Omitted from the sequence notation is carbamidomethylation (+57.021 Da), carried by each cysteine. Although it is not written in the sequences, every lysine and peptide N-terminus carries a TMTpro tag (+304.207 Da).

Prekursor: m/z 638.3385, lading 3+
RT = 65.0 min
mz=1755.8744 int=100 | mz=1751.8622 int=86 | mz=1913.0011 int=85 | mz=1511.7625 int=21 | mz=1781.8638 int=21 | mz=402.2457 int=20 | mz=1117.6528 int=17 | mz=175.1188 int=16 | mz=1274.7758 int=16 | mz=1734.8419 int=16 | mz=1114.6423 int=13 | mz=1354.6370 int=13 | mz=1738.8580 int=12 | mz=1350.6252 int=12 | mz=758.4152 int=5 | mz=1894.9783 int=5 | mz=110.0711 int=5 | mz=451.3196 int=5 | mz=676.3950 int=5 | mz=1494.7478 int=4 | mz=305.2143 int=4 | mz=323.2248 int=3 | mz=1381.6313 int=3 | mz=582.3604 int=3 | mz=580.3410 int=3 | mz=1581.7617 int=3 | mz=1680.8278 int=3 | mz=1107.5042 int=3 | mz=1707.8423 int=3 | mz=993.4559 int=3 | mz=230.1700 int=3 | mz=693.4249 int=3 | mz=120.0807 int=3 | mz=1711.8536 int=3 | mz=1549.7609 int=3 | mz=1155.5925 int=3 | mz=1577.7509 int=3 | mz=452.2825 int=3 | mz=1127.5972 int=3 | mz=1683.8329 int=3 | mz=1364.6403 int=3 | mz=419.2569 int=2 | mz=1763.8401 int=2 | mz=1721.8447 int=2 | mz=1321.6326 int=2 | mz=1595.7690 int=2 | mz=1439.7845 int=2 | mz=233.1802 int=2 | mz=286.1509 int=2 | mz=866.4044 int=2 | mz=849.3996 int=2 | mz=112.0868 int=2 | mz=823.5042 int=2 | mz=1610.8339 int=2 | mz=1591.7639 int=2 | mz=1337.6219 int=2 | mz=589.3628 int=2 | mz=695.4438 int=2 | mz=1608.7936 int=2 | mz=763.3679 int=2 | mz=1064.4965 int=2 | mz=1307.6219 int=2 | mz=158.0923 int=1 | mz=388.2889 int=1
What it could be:
1. NLGSINTELQDVQR + a sodium ion in place of a proton (+21.982 Da) (site open) [90%]
From protein: Vesicle-trafficking protein SEC22b (Sec22b, Q4KM74)
Residues: 134-147
Species: Rattus norvegicus
Fragment ions:
imm(R-NH3)	112.0868
y1-NH3	158.0923
y1	175.1188
y2-NH3	286.1509
whole tag	305.2143
y3	402.2457
b1	419.2569
b3	589.3628
b4	676.3950
y6	758.4152
y8-NH3	993.4559
y9-NH3	1107.5042
a8	1127.5972
b8	1155.5925
y11-NH3	1307.6219
y12-NH3	1364.6403
y13	1494.7478
b11	1511.7625
b12	1610.8339
prec	1913.0011

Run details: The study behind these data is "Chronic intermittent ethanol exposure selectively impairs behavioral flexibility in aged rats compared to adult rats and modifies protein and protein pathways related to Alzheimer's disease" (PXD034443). Source species: Rattus norvegicus. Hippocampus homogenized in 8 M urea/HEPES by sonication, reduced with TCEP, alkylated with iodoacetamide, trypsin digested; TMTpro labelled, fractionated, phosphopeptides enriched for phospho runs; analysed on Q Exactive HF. The protein sample was treated with trypsin for digestion. Data were collected on Q Exactive HF.